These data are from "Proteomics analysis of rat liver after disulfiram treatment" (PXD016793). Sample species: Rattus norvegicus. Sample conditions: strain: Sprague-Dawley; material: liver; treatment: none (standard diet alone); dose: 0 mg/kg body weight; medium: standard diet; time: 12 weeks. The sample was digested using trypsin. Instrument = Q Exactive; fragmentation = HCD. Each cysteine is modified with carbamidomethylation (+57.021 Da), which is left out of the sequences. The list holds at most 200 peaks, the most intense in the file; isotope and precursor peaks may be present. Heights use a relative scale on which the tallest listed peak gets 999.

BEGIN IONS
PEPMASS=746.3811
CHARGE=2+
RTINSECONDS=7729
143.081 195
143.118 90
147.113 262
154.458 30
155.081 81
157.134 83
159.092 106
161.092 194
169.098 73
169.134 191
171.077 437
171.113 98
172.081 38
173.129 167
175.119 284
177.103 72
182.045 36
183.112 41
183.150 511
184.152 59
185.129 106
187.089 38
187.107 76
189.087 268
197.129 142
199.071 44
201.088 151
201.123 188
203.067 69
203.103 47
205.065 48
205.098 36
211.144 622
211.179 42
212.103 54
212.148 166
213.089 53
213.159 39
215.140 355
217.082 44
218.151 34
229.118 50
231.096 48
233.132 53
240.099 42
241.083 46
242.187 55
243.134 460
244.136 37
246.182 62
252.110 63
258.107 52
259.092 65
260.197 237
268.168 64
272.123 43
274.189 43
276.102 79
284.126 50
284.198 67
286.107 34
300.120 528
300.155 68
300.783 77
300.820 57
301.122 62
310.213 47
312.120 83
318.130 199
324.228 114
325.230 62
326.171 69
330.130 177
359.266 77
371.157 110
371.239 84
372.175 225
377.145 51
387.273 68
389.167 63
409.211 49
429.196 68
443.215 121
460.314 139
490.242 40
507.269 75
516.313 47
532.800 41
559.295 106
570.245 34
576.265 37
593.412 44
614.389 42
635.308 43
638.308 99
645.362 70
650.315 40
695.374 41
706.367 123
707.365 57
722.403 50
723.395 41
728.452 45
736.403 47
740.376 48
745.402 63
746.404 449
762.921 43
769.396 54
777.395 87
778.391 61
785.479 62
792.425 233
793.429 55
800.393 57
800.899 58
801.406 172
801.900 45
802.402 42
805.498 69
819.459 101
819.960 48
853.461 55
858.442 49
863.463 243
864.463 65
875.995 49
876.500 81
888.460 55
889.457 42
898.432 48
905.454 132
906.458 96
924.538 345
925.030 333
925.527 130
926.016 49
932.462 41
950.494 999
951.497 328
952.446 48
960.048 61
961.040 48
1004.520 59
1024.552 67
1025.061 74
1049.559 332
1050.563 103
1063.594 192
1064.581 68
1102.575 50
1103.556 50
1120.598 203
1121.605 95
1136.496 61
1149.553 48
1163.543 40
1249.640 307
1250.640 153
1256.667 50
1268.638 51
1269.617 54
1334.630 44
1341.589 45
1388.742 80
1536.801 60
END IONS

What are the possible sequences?
IEEAVSAFEELVR, 0.90

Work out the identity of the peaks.
y8+ 950.49, b2+ 243.13, a2+ 215.14, y9+ 1049.56, y8+ 13C 951.50, y11+ 1249.64, y1+ 175.12, y7+ 863.46, y6+ 792.43, b3+ 372.18, y10+ 1120.60, internal EEA 330.13, y11+ 13C 1250.64, b4+ 443.22, y9+ 13C 1050.56, y10+ 13C 1121.61, internal EEA-H2O 312.12, y5+ 645.36, y3+ 387.27, internal EEAV 429.20, internal EAV 300.16, y7+ 13C 864.46, y6+ 13C 793.43, y4+ 516.31, y2+ 274.19, b2+ 13C 244.14

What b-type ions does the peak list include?
b2, b3 and b4.